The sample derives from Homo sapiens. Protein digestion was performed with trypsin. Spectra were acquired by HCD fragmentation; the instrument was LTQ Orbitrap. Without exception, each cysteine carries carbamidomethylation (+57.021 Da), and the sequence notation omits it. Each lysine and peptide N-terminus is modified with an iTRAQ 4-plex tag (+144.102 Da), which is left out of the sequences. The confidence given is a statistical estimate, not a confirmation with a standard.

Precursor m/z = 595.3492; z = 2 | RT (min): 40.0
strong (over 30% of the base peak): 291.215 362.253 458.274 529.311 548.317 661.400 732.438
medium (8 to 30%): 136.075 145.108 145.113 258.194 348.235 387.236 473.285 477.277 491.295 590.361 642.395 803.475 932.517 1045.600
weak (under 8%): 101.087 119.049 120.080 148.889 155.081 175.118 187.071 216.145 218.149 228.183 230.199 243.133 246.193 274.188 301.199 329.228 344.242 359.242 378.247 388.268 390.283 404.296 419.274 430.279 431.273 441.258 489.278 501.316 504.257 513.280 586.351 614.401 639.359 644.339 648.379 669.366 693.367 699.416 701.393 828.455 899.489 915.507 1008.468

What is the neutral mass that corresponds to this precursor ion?
Neutral mass: 1188.684 Da; formula: (m/z − 1.00728) × 2.

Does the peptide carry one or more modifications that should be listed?
Modifications to report: none.

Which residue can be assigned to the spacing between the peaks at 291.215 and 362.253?
The step is 71.038; alanine (A) has residue mass 71.037 and matches it.

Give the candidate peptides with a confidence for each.
LEAALGEAK
Estimated confidence: 0.99

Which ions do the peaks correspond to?
362.253 [y2], 458.274 [b3], 548.317 [y4], 529.311 [b4], 291.215 [y1], 661.400 [y5], 732.438 [y6], 387.236 [b2], 803.475 [y7], 642.395 [b5], 145.108 [intact tag], 473.285 [y3-H2O], 258.194 [b1], 491.295 [y3], 932.517 [y8], 828.455 [b7], 699.416 [b6], 586.351 [prec-H2O++], 359.242 [a2], 230.199 [a1], 614.401 [a5], 501.316 [a4], 274.188 [y1-NH3], 430.279 [a3], 344.242 [y2-H2O], 187.071 [GE internal], 899.489 [b8]

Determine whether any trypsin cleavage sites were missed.
No missed sites.